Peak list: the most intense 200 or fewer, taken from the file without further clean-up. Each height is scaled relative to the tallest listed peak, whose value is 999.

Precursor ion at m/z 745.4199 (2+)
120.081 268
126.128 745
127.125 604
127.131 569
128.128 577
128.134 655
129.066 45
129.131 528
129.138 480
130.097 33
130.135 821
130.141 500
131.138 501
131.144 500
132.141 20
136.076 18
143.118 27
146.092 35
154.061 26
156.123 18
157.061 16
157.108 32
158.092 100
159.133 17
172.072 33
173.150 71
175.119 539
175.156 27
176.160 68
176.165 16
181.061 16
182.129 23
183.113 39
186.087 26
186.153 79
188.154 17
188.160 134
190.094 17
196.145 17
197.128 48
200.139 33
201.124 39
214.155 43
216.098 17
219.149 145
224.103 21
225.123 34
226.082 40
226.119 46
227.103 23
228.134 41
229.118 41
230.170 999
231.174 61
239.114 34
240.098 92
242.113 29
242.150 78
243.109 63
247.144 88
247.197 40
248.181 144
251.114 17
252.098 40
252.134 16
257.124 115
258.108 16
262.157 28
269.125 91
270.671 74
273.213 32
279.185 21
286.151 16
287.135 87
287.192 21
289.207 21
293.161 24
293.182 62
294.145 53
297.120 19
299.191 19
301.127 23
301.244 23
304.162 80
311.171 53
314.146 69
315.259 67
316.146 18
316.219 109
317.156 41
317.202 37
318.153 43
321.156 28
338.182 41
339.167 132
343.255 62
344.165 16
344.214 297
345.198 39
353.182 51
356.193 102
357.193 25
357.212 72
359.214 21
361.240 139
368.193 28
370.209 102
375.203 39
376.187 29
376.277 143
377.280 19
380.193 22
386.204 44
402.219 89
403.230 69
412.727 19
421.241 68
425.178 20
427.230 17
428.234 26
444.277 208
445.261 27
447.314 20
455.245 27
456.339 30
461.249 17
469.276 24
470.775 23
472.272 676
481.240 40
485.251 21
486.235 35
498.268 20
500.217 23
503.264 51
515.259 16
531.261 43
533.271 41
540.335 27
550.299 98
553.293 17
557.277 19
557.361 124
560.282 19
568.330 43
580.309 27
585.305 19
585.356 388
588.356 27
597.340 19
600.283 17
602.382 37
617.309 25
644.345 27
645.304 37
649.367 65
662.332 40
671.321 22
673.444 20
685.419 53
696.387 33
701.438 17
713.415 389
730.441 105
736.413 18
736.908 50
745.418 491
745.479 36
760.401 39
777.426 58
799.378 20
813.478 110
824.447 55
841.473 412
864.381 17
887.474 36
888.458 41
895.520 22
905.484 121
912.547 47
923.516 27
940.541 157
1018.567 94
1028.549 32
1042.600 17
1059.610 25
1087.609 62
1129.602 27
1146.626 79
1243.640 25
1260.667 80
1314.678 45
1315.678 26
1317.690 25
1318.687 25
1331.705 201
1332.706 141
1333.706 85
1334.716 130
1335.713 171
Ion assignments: 175.119: y1 +R, 304.162: y2 +E, 403.230: y3 +V, 550.299: y4 +F, 649.367: y5 +V, 777.426: y6 +Q, 905.484: y7 +Q, 1018.567: y8 +I, 1146.626: y9 +Q, 344.214: b1 +(+229.16)-N, 472.272: b2 +Q, 585.356: b3 +I, 713.415: b4 +Q, 841.473: b5 +Q, 940.541: b6 +V, 1087.609: b7 +F, 157.108: y1-H2O, 158.092: y1-NH3, 286.151: y2-H2O, 287.135: y2-NH3, 386.204: y3-NH3, 533.271: y4-NH3, 760.401: y6-NH3, 887.474: y7-H2O, 888.458: y7-NH3, 1129.602: y9-NH3, 455.245: b2-NH3, 568.330: b3-NH3, 696.387: b4-NH3, 824.447: b5-NH3, 923.516: b6-NH3, 316.219: a1, 444.277: a2, 557.361: a3, 685.419: a4, 813.478: a5, 912.547: a6, 1059.610: a7, 736.413: p-H2O^2, 736.908: p-NH3^2, 745.418: p^2, 200.139: int QV-CO, 201.124: int VE-CO, 214.155: int QI-CO, 219.149: int VF-CO, 228.134: int QV, 229.118: int VE, 242.150: int QI, 247.144: int VF, 257.124: int QQ, 356.193: int QQV, 370.209: int QIQ, 375.203: int QVF, 376.187: int FVE, 469.276: int IQQV, 498.268: int QIQQ, 503.264: int QQVF, 120.081: F immonium, 230.170: intact tag, 126.128: reporter, 127.125: reporter, 127.131: reporter, 128.128: reporter, 128.134: reporter, 129.131: reporter, 129.138: reporter, 130.135: reporter, 130.141: reporter, 131.138: reporter, 131.144: reporter, 132.141: reporter isotope, 231.174: intact tag isotope, 357.193: int QQV isotope
Best match: (+229.16)-NQIQQVFVER
Match probability: 0.99
Alternative assignments: nothing close
Modifications: a TMT 6/10/11-plex tag on the N-terminus
Calculated mass: 1488.8252 Da
Explained intensity: 73%
Organism: Rattus norvegicus
Order not shown by the fragments: none

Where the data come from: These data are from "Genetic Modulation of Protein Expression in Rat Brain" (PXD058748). Sampled organism(s): Rattus norvegicus. Experimental condition: material: whole brain. Enzyme used for proteolysis: trypsin. Recorded with HCD fragmentation (instrument: Orbitrap Fusion).